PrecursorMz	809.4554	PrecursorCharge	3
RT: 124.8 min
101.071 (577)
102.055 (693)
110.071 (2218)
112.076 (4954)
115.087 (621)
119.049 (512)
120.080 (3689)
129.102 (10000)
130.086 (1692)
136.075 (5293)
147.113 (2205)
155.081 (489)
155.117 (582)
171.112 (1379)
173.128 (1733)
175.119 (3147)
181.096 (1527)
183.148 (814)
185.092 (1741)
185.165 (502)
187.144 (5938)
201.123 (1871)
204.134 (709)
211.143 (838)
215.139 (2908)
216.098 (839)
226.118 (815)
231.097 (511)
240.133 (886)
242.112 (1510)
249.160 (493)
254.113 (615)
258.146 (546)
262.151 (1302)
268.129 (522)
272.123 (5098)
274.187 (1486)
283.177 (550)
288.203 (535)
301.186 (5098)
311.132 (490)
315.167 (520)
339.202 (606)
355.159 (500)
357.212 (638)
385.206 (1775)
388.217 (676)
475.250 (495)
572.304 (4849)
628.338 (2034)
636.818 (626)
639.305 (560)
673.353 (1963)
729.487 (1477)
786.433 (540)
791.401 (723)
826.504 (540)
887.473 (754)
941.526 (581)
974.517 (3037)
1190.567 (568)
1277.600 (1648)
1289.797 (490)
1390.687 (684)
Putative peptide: TLLDRVKLESPTVSTLTPSSPGK
Conf.: 0.99
PTMs: none; Elemental formula: C106H184N28O36; Theoretical neutral mass: 2425.3428 Da; Intensity explained: 50%; Taxon: Homo sapiens; Residues the ladder does not order: T1-L2, L3-K7, L8-V13
What each peak is:
102.055 → Imm-E
129.102 → y1-H2O+
130.086 → y1-NH3+
147.113 → y1+
187.144 → a2+
204.134 → y2+
215.139 → b2+
242.112 → int SPG
254.113 → int PSS-H2O
272.123 → int PSS
283.177 → y3-H2O+
301.186 → y3+
385.206 → y8-NH3++
388.217 → y4+
475.250 → y5+
572.304 → y6+
673.353 → y7+
786.433 → y8+
826.504 → b7+
887.473 → y9+
974.517 → y10+

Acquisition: Species: Homo sapiens. Sample conditions: material: primary fibroblasts; treatment: untreated control; extract: nuclear protein fraction; method: LC-MS/MS Q Exactive, data-dependent, label-free. Digestion was done with trypsin. Ions fragmented via HCD.